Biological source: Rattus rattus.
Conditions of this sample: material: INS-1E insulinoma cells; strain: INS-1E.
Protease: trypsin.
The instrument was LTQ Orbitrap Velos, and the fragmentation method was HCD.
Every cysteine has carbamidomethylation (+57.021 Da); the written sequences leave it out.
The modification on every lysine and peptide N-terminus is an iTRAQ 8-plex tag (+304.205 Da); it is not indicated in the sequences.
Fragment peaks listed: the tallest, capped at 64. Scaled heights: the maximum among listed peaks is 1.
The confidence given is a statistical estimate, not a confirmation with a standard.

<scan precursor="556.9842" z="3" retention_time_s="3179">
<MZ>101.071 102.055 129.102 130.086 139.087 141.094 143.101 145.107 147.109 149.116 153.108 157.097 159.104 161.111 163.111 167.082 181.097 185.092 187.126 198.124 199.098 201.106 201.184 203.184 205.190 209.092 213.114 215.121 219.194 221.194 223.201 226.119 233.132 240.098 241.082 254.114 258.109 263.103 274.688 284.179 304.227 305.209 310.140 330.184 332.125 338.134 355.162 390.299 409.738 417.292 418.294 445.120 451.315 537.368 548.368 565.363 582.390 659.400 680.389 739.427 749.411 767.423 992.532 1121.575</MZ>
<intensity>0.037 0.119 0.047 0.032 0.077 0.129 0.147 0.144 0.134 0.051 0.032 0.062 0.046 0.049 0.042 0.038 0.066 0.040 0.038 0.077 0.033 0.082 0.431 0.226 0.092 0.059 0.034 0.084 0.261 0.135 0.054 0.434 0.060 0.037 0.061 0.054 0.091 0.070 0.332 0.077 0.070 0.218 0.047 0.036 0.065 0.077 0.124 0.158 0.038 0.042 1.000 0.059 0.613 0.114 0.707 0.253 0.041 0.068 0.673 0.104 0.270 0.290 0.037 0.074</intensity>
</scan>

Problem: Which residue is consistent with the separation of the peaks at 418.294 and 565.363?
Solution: Gap of 147.069 observed, consistent with residue mass 147.068 for phenylalanine (F).

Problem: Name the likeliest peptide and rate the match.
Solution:
* LFDSPQEPK: 0.99

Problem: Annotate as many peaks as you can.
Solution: 418.294 = b1 | 548.368 = y2 | 680.389 = b3 | 451.315 = y1 | 226.119 = internal-PQ | 274.688 = y2^2+ | 767.423 = b4 | 749.411 = b4-H2O | 565.363 = b2 | 305.209 = intact tag | 390.299 = a1 | 355.162 = internal-PQE | 102.055 = Imm-E | 537.368 = a2 | 739.427 = a4 | 258.109 = internal-QE | 198.124 = internal-PQ-CO | 1121.575 = b7 | 263.103 = internal-FD | 659.400 = y3-H2O | 157.097 = internal-SP-CO | 185.092 = internal-SP | 167.082 = internal-SP-H2O | 992.532 = b6 | 240.098 = internal-QE-H2O | 101.071 = Imm-Q

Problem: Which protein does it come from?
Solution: DENN domain containing 4C (Dennd4c, A0ABK0L1E9, Rattus norvegicus), residues 718 to 726.

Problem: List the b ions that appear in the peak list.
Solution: b1, b2, b3, b4, b6 and b7.